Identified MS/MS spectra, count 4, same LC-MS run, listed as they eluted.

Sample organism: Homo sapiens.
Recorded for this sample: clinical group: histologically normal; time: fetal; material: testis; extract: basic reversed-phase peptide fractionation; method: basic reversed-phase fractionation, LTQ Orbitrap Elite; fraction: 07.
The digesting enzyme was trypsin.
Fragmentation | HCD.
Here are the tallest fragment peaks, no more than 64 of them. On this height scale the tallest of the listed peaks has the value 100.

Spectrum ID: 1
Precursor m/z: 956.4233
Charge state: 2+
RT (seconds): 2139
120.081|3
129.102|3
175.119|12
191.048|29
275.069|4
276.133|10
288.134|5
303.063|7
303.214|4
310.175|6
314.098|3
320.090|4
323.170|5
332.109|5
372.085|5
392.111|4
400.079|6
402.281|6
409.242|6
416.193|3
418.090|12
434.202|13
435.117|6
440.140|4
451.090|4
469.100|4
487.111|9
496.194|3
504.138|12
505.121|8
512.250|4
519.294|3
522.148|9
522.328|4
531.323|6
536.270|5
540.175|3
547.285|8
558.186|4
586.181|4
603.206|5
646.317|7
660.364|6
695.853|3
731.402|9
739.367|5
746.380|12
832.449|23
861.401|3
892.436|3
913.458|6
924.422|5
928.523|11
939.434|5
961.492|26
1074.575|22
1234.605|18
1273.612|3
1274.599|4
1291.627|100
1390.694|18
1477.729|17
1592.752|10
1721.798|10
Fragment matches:
175.119 y1 +R
303.214 y2 +K
402.281 y3 +V
531.323 y4 +E
660.364 y5 +E
731.402 y6 +A
832.449 y7 +T
961.492 y8 +E
1074.575 y9 +L
1234.605 y10 +C[+57.0215]
1291.627 y11 +G
646.317 y11^2
1390.694 y12 +V
695.853 y12^2
1477.729 y13 +S
739.367 y13^2
1592.752 y14 +D
1721.798 y15 +E
861.401 y15^2
191.048 b1 +[+43.0058]-M[+15.9949]
320.090 b2 +E
435.117 b3 +D
522.148 b4 +S
1273.612 y11-H2O
1274.599 y11-NH3
504.138 b4-H2O
603.206 b5-H2O
924.422 precursor-CH4SO^2
314.098 EDS-H2O internal
332.109 EDS internal
Assignment: [+43.0058]-M[+15.9949]EDSVGC[+57.0215]LETAEEVKR (0.99)

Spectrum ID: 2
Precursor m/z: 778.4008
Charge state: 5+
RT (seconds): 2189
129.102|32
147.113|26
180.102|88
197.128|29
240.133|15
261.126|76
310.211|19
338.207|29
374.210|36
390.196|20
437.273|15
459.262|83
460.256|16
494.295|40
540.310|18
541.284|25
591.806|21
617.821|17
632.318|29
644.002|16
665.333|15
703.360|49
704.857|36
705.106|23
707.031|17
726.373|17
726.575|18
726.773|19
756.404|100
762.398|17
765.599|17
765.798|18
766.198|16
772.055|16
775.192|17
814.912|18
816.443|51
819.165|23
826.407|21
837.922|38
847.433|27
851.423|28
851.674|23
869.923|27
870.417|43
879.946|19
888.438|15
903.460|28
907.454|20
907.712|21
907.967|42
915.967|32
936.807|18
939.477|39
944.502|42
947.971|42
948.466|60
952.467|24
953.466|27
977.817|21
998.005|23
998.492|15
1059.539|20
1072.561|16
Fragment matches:
147.113 y1 +K
390.196 y3 +NE
632.318 y5 +EL
703.360 y6 +A
816.443 y7 +L
944.502 y8 +Q
541.284 y9^2 +H
591.806 y10^2 +T
1059.539 y19^2
826.407 y22^3 +EET
939.477 y26^3
726.373 y33^5
261.126 b2 +LM[+15.9949]
374.210 b3 +L
1072.561 b9
129.102 y1-H2O
197.128 b2-CH4SO
310.211 b3-CH4SO
765.599 precursor-CH4SO^5
726.575 y33^5+i
726.773 y33^5+2i
765.798 precursor-CH4SO^5+i
Assignment: LM[+15.9949]LLEKDVNPGGKEETPGQRPAVTETHQLAELNEK (0.90)

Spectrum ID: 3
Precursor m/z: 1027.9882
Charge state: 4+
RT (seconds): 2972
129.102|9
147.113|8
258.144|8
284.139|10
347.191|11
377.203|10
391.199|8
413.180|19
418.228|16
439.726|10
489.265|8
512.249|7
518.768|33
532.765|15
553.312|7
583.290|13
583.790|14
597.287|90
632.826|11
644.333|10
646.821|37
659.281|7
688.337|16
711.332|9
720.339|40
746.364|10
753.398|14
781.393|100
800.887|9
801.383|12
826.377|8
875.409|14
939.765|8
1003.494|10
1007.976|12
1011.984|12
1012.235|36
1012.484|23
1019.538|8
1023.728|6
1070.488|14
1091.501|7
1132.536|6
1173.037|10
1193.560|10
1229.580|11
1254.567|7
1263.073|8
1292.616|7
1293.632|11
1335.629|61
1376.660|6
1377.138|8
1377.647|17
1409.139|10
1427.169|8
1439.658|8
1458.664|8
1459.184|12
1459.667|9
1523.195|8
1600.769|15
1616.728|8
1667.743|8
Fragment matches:
147.113 y1 +K
347.191 y3 +AE
418.228 y4 +A
489.265 y5 +A
746.364 y7 +EQ
875.409 y8 +E
1003.494 y9 +K
1132.536 y10 +E
1600.769 y14
800.887 y14^2
1091.501 y18^2
1173.037 y19^2 +Y
1229.580 y20^2 +L
1335.629 y22^2 +PD
1409.139 y23^2 +M[+15.9949]
939.765 y23^3
1458.664 y24^2 +V
1523.195 y25^2 +E
644.333 b6
781.393 b7 +H
391.199 b7^2
439.726 b8^2 +P
532.765 b9^2 +W
1193.560 b10 +E
597.287 b10^2
1292.616 b11 +V
646.821 b11^2
1439.658 b12 +M[+15.9949]
720.339 b12^2
826.377 b14^2 +PD
129.102 y1-H2O
258.144 y2-H2O
1377.138 y23-CH4SO^2
711.332 b12-H2O^2
753.398 a7
1011.984 precursor-CH4SO^4
1023.728 precursor-NH3^4
284.139 PW internal
413.180 PWE internal
512.249 PWEV internal
659.281 PWEVM[+15.9949] internal
801.383 y14^2+i
1012.235 precursor-CH4SO^4+i
1012.484 precursor-CH4SO^4+2i
1377.647 y23-CH4SO^2+i
Assignment: GTISREHPWEVM[+15.9949]PDLYFYRDPEEIEKEEQAAAEK (0.99)

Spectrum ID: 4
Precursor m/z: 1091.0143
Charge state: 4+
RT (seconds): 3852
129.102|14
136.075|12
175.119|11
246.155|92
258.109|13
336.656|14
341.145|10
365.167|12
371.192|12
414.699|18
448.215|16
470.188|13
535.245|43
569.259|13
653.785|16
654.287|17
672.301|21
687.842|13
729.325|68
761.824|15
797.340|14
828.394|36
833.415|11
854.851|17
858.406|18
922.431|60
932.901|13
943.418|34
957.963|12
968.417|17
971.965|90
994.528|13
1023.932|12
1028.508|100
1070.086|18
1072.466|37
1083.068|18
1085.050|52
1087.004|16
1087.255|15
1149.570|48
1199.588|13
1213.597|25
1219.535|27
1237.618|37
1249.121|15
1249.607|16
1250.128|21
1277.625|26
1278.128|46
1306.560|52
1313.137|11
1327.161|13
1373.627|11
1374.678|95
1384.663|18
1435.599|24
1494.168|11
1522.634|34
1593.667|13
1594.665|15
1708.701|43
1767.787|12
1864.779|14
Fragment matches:
175.119 y1 +R
246.155 y2 +A
448.215 y4 +SD
535.245 y5 +S
672.301 y6 +H
336.656 y6^2
729.325 y7 +G
365.167 y7^2
828.394 y8 +V
414.699 y8^2
943.418 y9 +D
1072.466 y10 +E
1219.535 y11 +F
1306.560 y12 +S
653.785 y12^2
1435.599 y13 +E
1522.634 y14 +S
761.824 y14^2
1593.667 y15 +A
797.340 y15^2
1708.701 y16 +D
854.851 y16^2
1864.779 y18 +GV
932.901 y18^2
968.417 y19^2 +A
1494.168 y29^2
994.528 b8
1237.618 b10 +NE
1374.678 b11 +H
687.842 b11^2
922.431 b16^2
971.965 b17^2 +V
1028.508 b18^2 +L
1085.050 b19^2 +L
1149.570 b20^2 +E
1213.597 b21^2 +Q
1249.121 b22^2 +A
1277.625 b23^2 +G
1327.161 b24^2 +V
1384.663 b25^2 +D
654.287 y6-H2O
1023.932 y20-NH3^2
258.109 EQ internal
341.145 PGGE internal
371.192 LEQ internal
470.188 PGGEE internal
569.259 PGGEEV internal
136.075 imm(Y)
1278.128 b23^2+i
1594.665 y15+i
Assignment: VYDVTRFLNEHPGGEEVLLEQAGVDASESFEDVGHSSDAR (0.99)